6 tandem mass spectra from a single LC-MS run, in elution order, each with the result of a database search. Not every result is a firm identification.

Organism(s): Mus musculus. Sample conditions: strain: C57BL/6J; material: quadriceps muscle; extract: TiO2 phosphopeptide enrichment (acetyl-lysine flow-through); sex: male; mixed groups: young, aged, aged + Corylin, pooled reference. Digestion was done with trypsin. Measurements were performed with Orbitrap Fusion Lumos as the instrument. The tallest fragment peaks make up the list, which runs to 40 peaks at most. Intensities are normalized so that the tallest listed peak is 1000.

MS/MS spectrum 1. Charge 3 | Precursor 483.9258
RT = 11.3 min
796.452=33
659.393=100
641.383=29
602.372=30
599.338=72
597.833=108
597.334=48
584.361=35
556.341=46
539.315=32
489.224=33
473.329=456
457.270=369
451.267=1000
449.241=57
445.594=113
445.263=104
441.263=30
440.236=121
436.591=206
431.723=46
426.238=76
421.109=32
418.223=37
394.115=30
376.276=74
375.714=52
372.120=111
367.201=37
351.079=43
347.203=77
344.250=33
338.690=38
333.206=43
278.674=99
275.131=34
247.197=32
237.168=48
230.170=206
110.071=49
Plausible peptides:
* [TMT6plex]-RTS[Phospho]HGEPK[TMT6plex] (fair)
* [TMT6plex]-RT[Phospho]SHGEPK[TMT6plex] (speculative)
The peaks do not settle the modification site.
Peak identities (first sequence):
| m/z | ion |
|---|---|
| 110.071 | H immonium |
| 230.170 | cleaved tag |
| 237.168 | y2^2 |
| 278.674 | b3-H3PO4^2 |
| 347.203 | b4-H3PO4^2 |
| 375.714 | b5-H3PO4^2 |
| 376.276 | y1 |
| 440.236 | b6-H3PO4^2 |
| 451.267 | p-H3PO4^3 |
| 473.329 | y2 |
| 489.224 | b6^2 |
| 556.341 | b3-H3PO4 |
| 584.361 | y3-H2O |
| 602.372 | y3 |
| 641.383 | y4-H2O |
| 659.393 | y4 |
| 796.452 | y5 |

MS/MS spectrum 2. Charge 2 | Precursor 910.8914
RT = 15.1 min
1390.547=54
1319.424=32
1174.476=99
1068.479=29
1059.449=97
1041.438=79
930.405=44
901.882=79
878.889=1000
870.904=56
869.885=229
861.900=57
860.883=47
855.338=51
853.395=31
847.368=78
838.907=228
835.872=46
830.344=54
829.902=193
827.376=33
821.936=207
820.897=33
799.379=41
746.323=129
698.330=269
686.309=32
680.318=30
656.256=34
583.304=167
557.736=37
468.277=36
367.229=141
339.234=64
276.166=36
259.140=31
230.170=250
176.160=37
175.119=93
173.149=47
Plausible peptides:
* [TMT6plex]-HTDDEM[Oxidation]TGY[Phospho]VATR (good)
Modified residues: a TMT 6/10/11-plex tag on the N-terminus, oxidation on M6 and phosphorylation on Y9
Order not shown by the fragments: G8-A11
Peak identities:
| m/z | ion |
|---|---|
| 175.119 | y1 |
| 230.170 | cleaved tag |
| 259.140 | y2-NH3 |
| 276.166 | y2 |
| 339.234 | a1 |
| 367.229 | b1 |
| 468.277 | b2 |
| 557.736 | b8-H2O^2 |
| 583.304 | b3 |
| 680.318 | b4-H2O |
| 698.330 | b4 |
| 746.323 | y6 |
| 799.379 | a5 |
| 827.376 | b5 |
| 830.344 | y7-NH3 |
| 847.368 | y7 |
| 861.900 | p-H3PO4^2 |
| 878.889 | p-CH4SO^2 |
| 901.882 | p-H2O^2 |
| 930.405 | y8-CH4SO |
| 1059.449 | y9-CH4SO |
| 1068.479 | b8-CH4SO |
| 1174.476 | y10-CH4SO |
| 1390.547 | y12-CH4SO |

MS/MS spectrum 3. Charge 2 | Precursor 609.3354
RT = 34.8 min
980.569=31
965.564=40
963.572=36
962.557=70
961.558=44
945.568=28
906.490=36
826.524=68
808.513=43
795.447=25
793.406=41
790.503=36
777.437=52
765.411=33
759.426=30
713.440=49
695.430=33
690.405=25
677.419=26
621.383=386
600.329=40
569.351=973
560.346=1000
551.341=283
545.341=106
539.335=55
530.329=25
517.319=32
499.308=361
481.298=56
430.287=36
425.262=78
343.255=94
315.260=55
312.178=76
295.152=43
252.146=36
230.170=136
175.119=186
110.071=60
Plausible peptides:
* [TMT6plex]-LSS[Phospho]PVLHR (firm)
Modified residues: a TMT 6/10/11-plex tag on the N-terminus and phosphorylation on S3
Order not shown by the fragments: P4-V5
Peak identities:
| m/z | ion |
|---|---|
| 110.071 | H immonium |
| 175.119 | y1 |
| 230.170 | cleaved tag |
| 295.152 | y2-NH3 |
| 312.178 | y2 |
| 315.260 | a1 |
| 343.255 | b1 |
| 425.262 | y3 |
| 430.287 | b2 |
| 499.308 | b3-H3PO4 |
| 560.346 | p-H3PO4^2 |
| 600.329 | p-H2O^2 |
| 621.383 | y5 |
| 690.405 | y6-H3PO4 |
| 695.430 | b5-H3PO4 |
| 765.411 | a5 |
| 777.437 | y7-H3PO4 |
| 793.406 | b5 |
| 808.513 | b6-H3PO4 |
| 906.490 | b6 |
| 945.568 | b7-H3PO4 |

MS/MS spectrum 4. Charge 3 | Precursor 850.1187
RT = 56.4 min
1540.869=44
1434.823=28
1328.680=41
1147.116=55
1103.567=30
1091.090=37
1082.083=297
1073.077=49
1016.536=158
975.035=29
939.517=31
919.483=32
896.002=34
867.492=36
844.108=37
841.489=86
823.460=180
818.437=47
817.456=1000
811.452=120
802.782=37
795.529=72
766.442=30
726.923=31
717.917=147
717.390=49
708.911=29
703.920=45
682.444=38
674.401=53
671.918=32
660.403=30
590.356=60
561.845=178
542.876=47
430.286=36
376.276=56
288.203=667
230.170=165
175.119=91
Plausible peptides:
* [TMT6plex]-TVIRLPSGS[Phospho]GPASPTTGSAVDIR (fair)
* [TMT6plex]-TVIRLPS[Phospho]GSGPASPTTGSAVDIR (speculative)
The peaks do not settle the modification site.
Peak identities (first sequence):
| m/z | ion |
|---|---|
| 175.119 | y1 |
| 230.170 | cleaved tag |
| 288.203 | y2 |
| 430.286 | b2 |
| 561.845 | b9-H3PO4^2 |
| 590.356 | b10-H3PO4^2 |
| 674.401 | b12-H3PO4^2 |
| 682.444 | b4-NH3 |
| 717.390 | y7 |
| 717.917 | b13-H3PO4^2 |
| 766.442 | b14-H3PO4^2 |
| 795.529 | b5-NH3 |
| 817.456 | p-H3PO4^3 |
| 818.437 | y8 |
| 844.108 | p-H2O^3 |
| 867.492 | b16-H3PO4^2 |
| 896.002 | b17-H3PO4^2 |
| 919.483 | y9 |
| 939.517 | b18-H3PO4^2 |
| 975.035 | b19-H3PO4^2 |
| 1016.536 | y10 |
| 1082.083 | b21-H3PO4^2 |
| 1103.567 | y11 |
| 1328.680 | y14 |
| 1434.823 | b13-H3PO4 |

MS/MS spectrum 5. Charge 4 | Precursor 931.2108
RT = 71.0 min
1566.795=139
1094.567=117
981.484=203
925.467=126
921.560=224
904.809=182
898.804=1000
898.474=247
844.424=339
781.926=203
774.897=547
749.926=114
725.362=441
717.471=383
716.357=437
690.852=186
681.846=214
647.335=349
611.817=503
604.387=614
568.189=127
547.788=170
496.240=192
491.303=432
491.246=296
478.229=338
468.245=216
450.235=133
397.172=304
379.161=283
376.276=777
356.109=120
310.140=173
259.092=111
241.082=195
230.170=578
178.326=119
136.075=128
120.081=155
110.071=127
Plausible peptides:
* [TMT6plex]-QDEIEHLQASSVPPDSVPSLQS[Phospho]M[Oxidation]GFLLDK[TMT6plex] (speculative)
* [TMT6plex]-QDEIEHLQASSVPPDSVPS[Phospho]LQSM[Oxidation]GFLLDK[TMT6plex] (speculative)
* [TMT6plex]-QDEIEHLQAS[Phospho]SVPPDSVPSLQSM[Oxidation]GFLLDK[TMT6plex] (speculative)
* [TMT6plex]-QDEIEHLQASS[Phospho]VPPDSVPSLQSM[Oxidation]GFLLDK[TMT6plex] (speculative)
The peaks do not settle the modification site.
Peak identities (first sequence):
| m/z | ion |
|---|---|
| 110.071 | H immonium |
| 120.081 | F immonium |
| 230.170 | cleaved tag |
| 310.140 | int(PPD) |
| 376.276 | y1 |
| 397.172 | int(PPDS) |
| 491.246 | b6^2 |
| 491.303 | y2 |
| 496.240 | int(PPDSV) |
| 547.788 | b7^2 |
| 604.387 | y3 |
| 611.817 | b8^2 |
| 647.335 | b9^2 |
| 681.846 | b10-H2O^2 |
| 690.852 | b10^2 |
| 717.471 | y4 |
| 725.362 | b11-H2O^2 |
| 774.897 | b12-H2O^2 |
| 781.926 | y12-H3PO4^2 |
| 844.424 | b5 |
| 921.560 | y6 |
| 981.484 | b6 |
| 1094.567 | b7 |
| 1566.795 | b12 |

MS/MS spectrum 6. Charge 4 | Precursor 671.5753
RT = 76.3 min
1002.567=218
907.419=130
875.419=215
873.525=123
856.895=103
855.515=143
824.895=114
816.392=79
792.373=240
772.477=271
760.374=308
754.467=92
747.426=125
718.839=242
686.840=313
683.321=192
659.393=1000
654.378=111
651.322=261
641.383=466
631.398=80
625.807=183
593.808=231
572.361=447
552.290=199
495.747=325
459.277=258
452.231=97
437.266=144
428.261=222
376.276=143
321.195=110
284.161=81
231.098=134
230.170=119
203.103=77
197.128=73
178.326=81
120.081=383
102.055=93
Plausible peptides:
* [TMT6plex]-AGTLSITEFADM[Oxidation]LSGNAGGFRS[Phospho]R (good)
* [TMT6plex]-AGTLSITEFADM[Oxidation]LS[Phospho]GNAGGFRSR (speculative)
The peaks do not settle the modification site.
Modified residues: a TMT 6/10/11-plex tag on the N-terminus, oxidation on M12 and phosphorylation on S22
Order not shown by the fragments: A1-T3, F9-R23
Peak identities (first sequence):
| m/z | ion |
|---|---|
| 102.055 | E immonium |
| 120.081 | F immonium |
| 203.103 | int(TE-CO) |
| 230.170 | cleaved tag |
| 231.098 | int(TE) |
| 452.231 | y9-H3PO4^2 |
| 459.277 | b3 |
| 495.747 | y10-H3PO4^2 |
| 552.290 | y11-H3PO4^2 |
| 572.361 | b4 |
| 625.807 | y12-H3PO4^2 |
| 631.398 | a5 |
| 641.383 | b5-H2O |
| 659.393 | b5 |
| 683.321 | y13-H3PO4^2 |
| 718.839 | y14-H3PO4^2 |
| 754.467 | b6-H2O |
| 772.477 | b6 |
| 792.373 | y15-H3PO4^2 |
| 855.515 | b7-H2O |
| 856.895 | y16-H3PO4^2 |
| 873.525 | b7 |
| 907.419 | y17-H3PO4^2 |
| 1002.567 | b8 |